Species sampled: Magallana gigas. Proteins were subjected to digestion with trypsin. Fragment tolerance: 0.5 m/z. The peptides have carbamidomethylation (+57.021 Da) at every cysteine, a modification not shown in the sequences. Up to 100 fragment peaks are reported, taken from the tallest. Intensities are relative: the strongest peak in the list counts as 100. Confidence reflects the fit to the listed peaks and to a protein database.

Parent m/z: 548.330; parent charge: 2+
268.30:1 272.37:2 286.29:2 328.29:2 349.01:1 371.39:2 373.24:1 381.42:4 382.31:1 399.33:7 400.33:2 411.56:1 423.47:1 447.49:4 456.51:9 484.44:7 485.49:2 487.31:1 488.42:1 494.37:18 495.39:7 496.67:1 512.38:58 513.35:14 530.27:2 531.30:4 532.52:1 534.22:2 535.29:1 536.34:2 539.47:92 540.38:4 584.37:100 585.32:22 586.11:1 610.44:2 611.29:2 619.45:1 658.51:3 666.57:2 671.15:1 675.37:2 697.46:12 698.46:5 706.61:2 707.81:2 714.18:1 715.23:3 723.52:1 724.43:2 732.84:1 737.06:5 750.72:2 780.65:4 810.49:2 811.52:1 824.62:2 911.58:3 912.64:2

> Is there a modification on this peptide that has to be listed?
Modifications to report: none.

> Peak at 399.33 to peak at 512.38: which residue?
It works out to 113.05, which fits leucine or isoleucine (L/I) (residue mass 113.08).

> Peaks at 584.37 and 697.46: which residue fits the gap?
The gap amounts to 113.09; the matching residue is leucine or isoleucine (L/I) at residue mass 113.08.

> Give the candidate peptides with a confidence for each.
  LATLLPGGTPR - confident

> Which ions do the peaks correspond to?
381.42 (b4-H2O); 382.31 (b4-H2O isotope); 399.33 (b4); 400.33 (b4 isotope); 456.51 (y9++); 484.44 (a5); 494.37 (b5-H2O); 512.38 (b5); 513.35 (b5 isotope); 539.47 (p-H2O++); 584.37 (y6); 585.32 (y6 isotope); 697.46 (y7); 698.46 (y7 isotope); 810.49 (y8); 811.52 (y8 isotope); 824.62 (b9); 911.58 (y9); 912.64 (y9 isotope)